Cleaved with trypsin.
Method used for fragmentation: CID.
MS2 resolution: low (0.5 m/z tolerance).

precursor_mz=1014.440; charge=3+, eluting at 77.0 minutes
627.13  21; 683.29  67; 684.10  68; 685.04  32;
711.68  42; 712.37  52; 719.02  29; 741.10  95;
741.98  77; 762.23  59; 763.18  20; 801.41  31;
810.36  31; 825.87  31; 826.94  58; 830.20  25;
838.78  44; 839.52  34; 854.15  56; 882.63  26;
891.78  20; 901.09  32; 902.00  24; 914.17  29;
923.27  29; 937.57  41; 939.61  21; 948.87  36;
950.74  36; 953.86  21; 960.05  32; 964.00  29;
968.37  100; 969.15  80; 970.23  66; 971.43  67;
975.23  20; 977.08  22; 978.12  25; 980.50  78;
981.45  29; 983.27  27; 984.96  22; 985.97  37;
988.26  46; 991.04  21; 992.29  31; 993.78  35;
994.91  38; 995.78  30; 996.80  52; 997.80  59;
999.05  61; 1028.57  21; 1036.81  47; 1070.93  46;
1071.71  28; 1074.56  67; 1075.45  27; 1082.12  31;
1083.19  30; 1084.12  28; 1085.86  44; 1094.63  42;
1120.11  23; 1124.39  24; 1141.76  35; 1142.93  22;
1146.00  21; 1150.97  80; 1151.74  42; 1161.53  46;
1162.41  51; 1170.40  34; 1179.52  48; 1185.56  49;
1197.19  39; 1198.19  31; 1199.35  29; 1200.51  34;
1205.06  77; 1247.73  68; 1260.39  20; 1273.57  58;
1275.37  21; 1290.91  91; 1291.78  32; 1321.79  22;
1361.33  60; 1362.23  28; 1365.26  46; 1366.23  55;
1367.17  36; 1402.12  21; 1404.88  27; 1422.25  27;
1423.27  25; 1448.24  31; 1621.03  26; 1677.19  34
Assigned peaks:
m/z 627.13: y5
m/z 683.29: y13++
m/z 684.10: y6
m/z 685.04: y6 isotope
m/z 711.68: y14++
m/z 741.10: y7
m/z 762.23: y15++
m/z 810.36: b13++
m/z 826.94: y16++
m/z 830.20: b6
m/z 838.78: b14++
m/z 854.15: y8
m/z 891.78: y17++
m/z 901.09: b7
m/z 902.00: b7 isotope
m/z 923.27: b16++
m/z 948.87: y18++
m/z 980.50: b17++
m/z 1036.81: b18++
m/z 1070.93: y20++
m/z 1082.12: y10
m/z 1094.63: b19++
m/z 1150.97: b20++
m/z 1179.52: b21++
m/z 1197.19: y11
m/z 1198.19: y11 isotope
m/z 1260.39: b10
m/z 1273.57: b23++
m/z 1365.26: y13
m/z 1404.88: b25++ or y25-H2O++
m/z 1448.24: b26++
Proposed sequence: VDWDKWADEDEETGPADLDLGGMDFSK - almost certain, 99%
Formula: C132H189N31O50S | Theoretical neutral mass: 3040.2920 Da | Matched intensity: 34% | Residues the ladder does not order: V1-W6, D8-E9, P15-A16, D24-S26